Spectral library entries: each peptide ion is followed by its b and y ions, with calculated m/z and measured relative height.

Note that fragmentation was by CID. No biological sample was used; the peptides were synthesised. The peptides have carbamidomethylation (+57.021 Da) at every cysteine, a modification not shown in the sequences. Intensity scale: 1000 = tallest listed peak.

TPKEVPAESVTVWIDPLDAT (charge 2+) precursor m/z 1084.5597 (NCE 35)
-----
516.2664 [210] "y5"
555.3137 [90] "b5"
631.2933 [140] "y6"
723.4036 [20] "b7"
744.3774 [30] "y7"
826.9302 [20] "b15^2"
852.4462 [60] "b8"
875.4565 [10] "b16^2"
930.4567 [820] "y8"
939.4782 [40] "b9"
989.5120 [120] "b18^2"
1025.0306 [90] "b19^2"
1029.5251 [50] "y9"
1038.5466 [140] "b10"
1130.5729 [60] "y10"
1139.5942 [70] "b11"
1238.6627 [1000] "b12"
1316.6732 [30] "y12"
1424.7421 [130] "b13"
1537.8260 [220] "b14"
1613.8058 [90] "y15"
1652.8530 [190] "b15"
-----

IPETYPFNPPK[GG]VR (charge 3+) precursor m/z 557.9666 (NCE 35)
-----
211.1441 [10] "b2"
274.1874 [30] "y2"
307.1927 [60] "y4^2"
340.1867 [10] "b3"
355.7190 [1000] "y5^2"
412.7405 [180] "y6^2"
441.2344 [20] "b4"
486.2747 [20] "y7^2"
516.3253 [30] "y3"
534.8011 [60] "y8^2"
604.2977 [240] "b5"
613.3780 [290] "y4"
616.3328 [20] "y9^2"
666.8566 [20] "y10^2"
701.3505 [60] "b6"
710.4308 [410] "y5"
731.3779 [40] "y11^2"
779.9042 [60] "y12^2"
824.4737 [70] "y6"
848.4189 [170] "b7"
962.4618 [240] "b8"
-----

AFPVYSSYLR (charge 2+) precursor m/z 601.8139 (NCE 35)
-----
219.1128 [20] "b2"
415.2340 [10] "b4"
492.7611 [1000] "y8^2"
538.2984 [10] "y4"
578.2973 [20] "b5"
625.3304 [30] "y5"
788.3937 [60] "y6"
887.4622 [10] "y7"
984.5149 [100] "y8"
-----

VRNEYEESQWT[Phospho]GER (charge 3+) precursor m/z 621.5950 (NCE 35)
-----
175.1190 [10] "y1"
256.1768 [20] "b2"
304.1616 [20] "y2"
331.6665 [30] "b5^2"
361.1830 [220] "y3"
364.6418 [240] "y5^2"
370.2197 [30] "b3"
396.1878 [100] "b6^2"
428.6711 [100] "y6^2"
460.7090 [270] "b7^2"
472.1871 [480] "y7^2"
499.2623 [110] "b4"
504.2251 [290] "b8^2"
536.7084 [130] "y8^2"
542.1970 [370] "y4"
568.2543 [530] "b9^2"
601.2297 [50] "y9^2"
661.2940 [320] "b10^2"
662.3256 [190] "b5"
682.7614 [30] "y10^2"
728.2763 [1000] "y5"
780.3118 [30] "b12^2"
791.3682 [220] "b6"
804.3041 [20] "y12^2"
844.8331 [160] "b13^2"
856.3349 [80] "y6"
920.4108 [290] "b7"
943.3669 [150] "y7"
1007.4429 [60] "b8"
1072.4095 [20] "y8"
1135.5015 [80] "b9"
-----

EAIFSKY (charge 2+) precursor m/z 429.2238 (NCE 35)
-----
182.0812 [160] "y1"
201.0870 [40] "b2"
272.6419 [10] "y4^2"
310.1761 [320] "y2"
314.1711 [40] "b3"
329.1840 [150] "y5^2"
397.2082 [1000] "y3"
461.2395 [10] "b4"
544.2766 [710] "y4"
657.3607 [90] "y5"
676.3665 [50] "b6"
-----

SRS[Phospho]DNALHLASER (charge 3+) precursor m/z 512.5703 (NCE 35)
-----
175.1190 [120] "y1"
244.1404 [100] "b2"
304.1616 [30] "y2"
356.6905 [1000] "y6^2"
391.1936 [180] "y3"
411.1388 [80] "b3"
412.6685 [30] "b7^2"
413.2325 [100] "y7^2"
448.7511 [50] "y8^2"
462.2307 [670] "y4"
481.1980 [890] "b8^2"
505.7725 [330] "y9^2"
526.1657 [120] "b4"
537.7401 [160] "b9^2"
563.2860 [20] "y10^2"
573.2586 [110] "b10^2"
575.3148 [890] "y5"
616.7746 [30] "b11^2"
640.2086 [40] "b5"
681.2959 [220] "b12^2"
711.2458 [250] "b6"
712.3737 [450] "y6"
724.8358 [110] "y12^2"
824.3298 [200] "b7"
825.4577 [80] "y7"
-----

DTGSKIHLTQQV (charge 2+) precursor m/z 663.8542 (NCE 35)
-----
217.0819 [30] "b2"
246.1448 [140] "y2"
361.1354 [50] "b4"
374.2034 [70] "y3"
475.2511 [210] "y4"
477.2562 [20] "b9^2"
483.7902 [40] "y8^2"
489.2303 [120] "b5"
527.3062 [40] "y9^2"
541.2855 [110] "b10^2"
555.8170 [240] "y10^2"
588.3351 [280] "y5"
602.3144 [250] "b6"
605.3148 [1000] "b11^2"
606.3408 [710] "y11^2"
725.3940 [320] "y6"
739.3734 [330] "b7"
838.4781 [190] "y7"
852.4574 [630] "b8"
953.5051 [340] "b9"
966.5731 [70] "y8"
1053.6051 [20] "y9"
1081.5636 [360] "b10"
1110.6266 [50] "y10"
-----

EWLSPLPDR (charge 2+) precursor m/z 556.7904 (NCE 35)
-----
175.1190 [10] "y1"
299.1714 [60] "y5^2"
316.1292 [70] "b2"
342.6874 [40] "y6^2"
387.1987 [420] "y3"
399.2294 [30] "y7^2"
429.2133 [70] "b3"
500.2827 [40] "y4"
516.2453 [100] "b4"
597.3355 [1000] "y5"
684.3675 [430] "y6"
726.3821 [30] "b6"
797.4516 [140] "y7"
-----

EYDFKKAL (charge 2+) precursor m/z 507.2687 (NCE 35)
-----
203.1390 [110] "y2"
230.1681 [10] "y4^2"
293.1132 [100] "b2"
303.7023 [390] "y5^2"
331.2340 [170] "y3"
342.1554 [60] "b5^2"
361.2158 [140] "y6^2"
406.2029 [50] "b6^2"
408.1401 [120] "b3"
441.7214 [1000] "b7^2"
442.7475 [830] "y7^2"
459.3289 [170] "y4"
555.2086 [60] "b4"
606.3973 [320] "y5"
683.3035 [40] "b5"
721.4243 [540] "y6"
811.3985 [130] "b6"
882.4356 [120] "b7"
884.4876 [30] "y7"
-----

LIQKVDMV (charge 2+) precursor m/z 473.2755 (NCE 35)
-----
227.1754 [368] "b2"
249.1267 [70] "y2"
355.2340 [88] "b3"
360.1915 [88] "y6^2"
364.1537 [35] "y3"
414.7360 [246] "b7^2"
416.7335 [123] "y7^2"
582.3973 [53] "b5"
591.3171 [140] "y5"
697.4243 [88] "b6"
719.3756 [1000] "y6"
828.4648 [263] "b7"
832.4597 [35] "y7"
-----

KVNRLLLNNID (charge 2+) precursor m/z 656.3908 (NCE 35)
-----
228.1707 [30] "b2"
247.1288 [10] "y2"
342.2136 [100] "b3"
419.2871 [30] "b7^2"
475.2147 [40] "y4"
476.3085 [120] "b8^2"
498.3147 [40] "b4"
533.3300 [620] "b9^2"
542.8091 [10] "y9^2"
588.2988 [60] "y5"
589.8720 [1000] "b10^2"
592.3433 [20] "y10^2"
611.3987 [90] "b5"
701.3828 [30] "y6"
724.4828 [250] "b6"
814.4669 [10] "y7"
837.5669 [260] "b7"
951.6098 [130] "b8"
1065.6527 [60] "b9"
1084.6110 [60] "y9"
1183.6793 [50] "y10"
-----